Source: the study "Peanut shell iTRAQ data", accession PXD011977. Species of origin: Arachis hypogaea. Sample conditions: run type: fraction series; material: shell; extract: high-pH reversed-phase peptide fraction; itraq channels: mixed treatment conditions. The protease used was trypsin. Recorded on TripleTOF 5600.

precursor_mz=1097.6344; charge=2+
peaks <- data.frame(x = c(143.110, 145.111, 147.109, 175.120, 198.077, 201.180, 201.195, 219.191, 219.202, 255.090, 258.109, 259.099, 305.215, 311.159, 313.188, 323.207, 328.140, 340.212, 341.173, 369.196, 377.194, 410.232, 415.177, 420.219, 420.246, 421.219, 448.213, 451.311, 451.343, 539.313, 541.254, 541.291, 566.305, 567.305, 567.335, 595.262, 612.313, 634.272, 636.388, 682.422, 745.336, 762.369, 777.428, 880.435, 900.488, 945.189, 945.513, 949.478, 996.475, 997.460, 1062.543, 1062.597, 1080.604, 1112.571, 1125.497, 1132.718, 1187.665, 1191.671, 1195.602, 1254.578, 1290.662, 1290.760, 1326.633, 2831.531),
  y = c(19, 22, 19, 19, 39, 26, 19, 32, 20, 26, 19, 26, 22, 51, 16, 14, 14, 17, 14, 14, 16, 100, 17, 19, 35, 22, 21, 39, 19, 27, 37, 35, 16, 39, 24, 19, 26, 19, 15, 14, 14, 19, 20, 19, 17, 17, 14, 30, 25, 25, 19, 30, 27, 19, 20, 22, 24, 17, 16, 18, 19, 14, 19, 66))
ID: [iTRAQ8plex]-DFPLGDLPMLQVLK[iTRAQ8plex] (0.99)
PTMs: an iTRAQ 8-plex tag on the N-terminus and an iTRAQ 8-plex tag on K14; Precursor error: -6.8 ppm; Backbone bonds with an ion: 7 of 13; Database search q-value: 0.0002; Observed mass: 2193.254 Da; Residues whose order the peaks leave open: P3-L4, G5-D6, P8-M9, L10-L13
Annotated peaks: 305.215 (cleaved tag) | 420.246 (b1) | 451.311 (y1) | 539.313 (a2) | 567.305 (b2) | 636.388 (a3) | 777.428 (b4) | 949.478 (b6) | 1062.597 (b7) | 1132.718 (y7) | 1290.662 (b9)